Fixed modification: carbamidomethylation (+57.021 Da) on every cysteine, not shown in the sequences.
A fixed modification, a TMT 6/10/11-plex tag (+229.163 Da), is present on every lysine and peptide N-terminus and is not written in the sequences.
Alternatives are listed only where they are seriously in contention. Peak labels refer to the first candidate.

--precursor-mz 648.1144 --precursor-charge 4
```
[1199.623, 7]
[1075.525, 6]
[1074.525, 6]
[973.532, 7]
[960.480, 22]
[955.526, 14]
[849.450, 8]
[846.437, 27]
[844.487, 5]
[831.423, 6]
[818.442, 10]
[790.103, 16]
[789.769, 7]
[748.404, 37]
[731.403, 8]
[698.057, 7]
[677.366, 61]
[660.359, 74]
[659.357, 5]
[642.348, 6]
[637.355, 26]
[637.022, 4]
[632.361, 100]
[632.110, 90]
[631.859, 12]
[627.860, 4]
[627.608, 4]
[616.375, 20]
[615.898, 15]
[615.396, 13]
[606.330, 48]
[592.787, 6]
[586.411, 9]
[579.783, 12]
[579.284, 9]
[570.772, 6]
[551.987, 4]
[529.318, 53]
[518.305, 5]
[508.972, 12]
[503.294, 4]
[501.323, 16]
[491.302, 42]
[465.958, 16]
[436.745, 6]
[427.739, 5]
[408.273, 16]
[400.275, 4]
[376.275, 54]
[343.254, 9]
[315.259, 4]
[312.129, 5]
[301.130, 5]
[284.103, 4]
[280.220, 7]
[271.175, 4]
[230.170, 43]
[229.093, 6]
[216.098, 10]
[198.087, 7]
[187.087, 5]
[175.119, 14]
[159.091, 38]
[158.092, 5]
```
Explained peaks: 158.092: y1-NH3, 175.119: y1, 230.170: whole tag, 271.175: y2-NH3, 408.273: b3 2+, 501.323: b5 2+, 503.294: y4, 616.375: y5, 632.110: precursor-CH4SO 4+, 632.361: precursor-CH4SO 4+ isotope, 731.403: y6, 844.487: y7, 955.526: y8-H2O, 973.532: y8, 1199.623: y10
Putative IDs:
- KLDVSIEM(+15.99)PEELDISQLR, 0.90
Mods: oxidation on M8 | Molecular formula: C107[13C]8H195N25[15N]2O37S | Calculated mass: 2588.4137 Da | Error: +5.7 ppm | Intensity explained: 31% | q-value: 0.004 | Protein match: Ubiquitin carboxyl-terminal hydrolase 5 (USP5, P45974) | Location: 586-603 | Order not shown by the fragments: K1-D3, V4-S5, I6-M8, P9-E10, S15-L17

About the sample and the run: In terms of species, the sample is from Homo sapiens. Enzymatic digestion was performed using trypsin. These are HCD spectra acquired on Q Exactive.